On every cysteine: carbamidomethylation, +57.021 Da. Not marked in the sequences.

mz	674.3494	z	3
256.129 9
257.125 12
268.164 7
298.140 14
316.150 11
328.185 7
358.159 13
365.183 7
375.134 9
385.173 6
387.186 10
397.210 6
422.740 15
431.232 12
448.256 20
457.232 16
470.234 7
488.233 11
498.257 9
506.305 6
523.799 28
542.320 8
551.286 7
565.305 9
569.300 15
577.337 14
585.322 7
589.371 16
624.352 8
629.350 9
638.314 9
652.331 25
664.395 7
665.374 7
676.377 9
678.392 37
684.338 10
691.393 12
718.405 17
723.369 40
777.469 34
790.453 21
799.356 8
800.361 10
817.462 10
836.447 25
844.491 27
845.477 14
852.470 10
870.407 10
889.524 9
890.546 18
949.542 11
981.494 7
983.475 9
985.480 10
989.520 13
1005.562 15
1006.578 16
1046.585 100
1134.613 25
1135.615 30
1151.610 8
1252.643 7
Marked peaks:
365.183 → y(3)
565.305 → y(5)
652.331 → y(6)
723.369 → y(7)
836.447 → y(8)
949.542 → y(9)
1046.585 → y(10)
523.799 → y(10)++
316.150 → b(3)
387.186 → b(4)
488.233 → b(5)
298.140 → b(3)-H2O
569.300 → b(6)-H2O
375.134 → internal VDC
ID: DVTATVDCIPLIASSIMSK, confident, 99%
Formula: C86H149N21O30S2
Monoisotopic mass: 2020.0221 Da
Share of listed intensity explained: 33%
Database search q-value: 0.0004
Protein match: thymidine phosphorylase (pdp, Q1D0H5)
Position in protein: 169-187
Organism: Myxococcus xanthus
Stretches of unproven order: D1-T3, V6-I9, S15-I16, M17-K19
Likely also present: VLEDLVTAFLAR (2+), giving y(4) 506.305, y(6) 678.392, y(8) 890.546, y(10) 1134.613

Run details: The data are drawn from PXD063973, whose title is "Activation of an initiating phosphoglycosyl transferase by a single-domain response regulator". Biological source: Myxococcus xanthus DK 1622. Recorded for this sample: strain: DK1622 background; material: cells. Digestion was done with trypsin. Instrument: Orbitrap Exploris 480, HCD.